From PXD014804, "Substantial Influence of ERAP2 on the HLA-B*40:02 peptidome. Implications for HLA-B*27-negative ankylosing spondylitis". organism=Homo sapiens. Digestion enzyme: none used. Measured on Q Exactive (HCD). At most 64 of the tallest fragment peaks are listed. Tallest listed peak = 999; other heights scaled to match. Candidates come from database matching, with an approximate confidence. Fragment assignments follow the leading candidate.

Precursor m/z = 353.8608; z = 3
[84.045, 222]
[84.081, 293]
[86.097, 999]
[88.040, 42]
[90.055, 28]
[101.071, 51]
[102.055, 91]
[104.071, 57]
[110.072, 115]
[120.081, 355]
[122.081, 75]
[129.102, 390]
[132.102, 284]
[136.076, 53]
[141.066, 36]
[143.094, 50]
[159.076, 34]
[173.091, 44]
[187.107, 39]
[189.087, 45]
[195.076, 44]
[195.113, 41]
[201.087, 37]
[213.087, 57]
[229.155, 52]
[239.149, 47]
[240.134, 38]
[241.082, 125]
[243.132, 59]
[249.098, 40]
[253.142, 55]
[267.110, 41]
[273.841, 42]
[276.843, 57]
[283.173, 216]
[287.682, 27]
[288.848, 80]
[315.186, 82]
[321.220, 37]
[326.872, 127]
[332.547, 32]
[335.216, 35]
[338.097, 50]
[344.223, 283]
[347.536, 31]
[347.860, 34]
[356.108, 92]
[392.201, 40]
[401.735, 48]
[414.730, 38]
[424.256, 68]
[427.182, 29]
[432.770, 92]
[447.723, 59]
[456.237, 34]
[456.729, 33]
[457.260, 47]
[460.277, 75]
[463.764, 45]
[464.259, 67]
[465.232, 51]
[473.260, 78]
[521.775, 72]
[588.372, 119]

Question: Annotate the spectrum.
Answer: immonium L/I 86.097, immonium K-NH3 84.081, y1 132.102, y6^2 344.223, immonium E-H2O 84.045, b2-NH3 241.082, y5 588.372, b3-NH3 356.108, immonium E 102.055, y4 460.277, y2-H2O 243.132, a1 101.071, y7^2 401.735, immonium D 88.040, y6-H2O^2 335.216, p-H2O^3 347.860

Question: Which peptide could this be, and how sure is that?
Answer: {"QEDVKKAEL": "99%"}

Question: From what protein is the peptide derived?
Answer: HAUS augmin-like complex subunit 1 (HAUS1, Q96CS2), residues 158 to 166.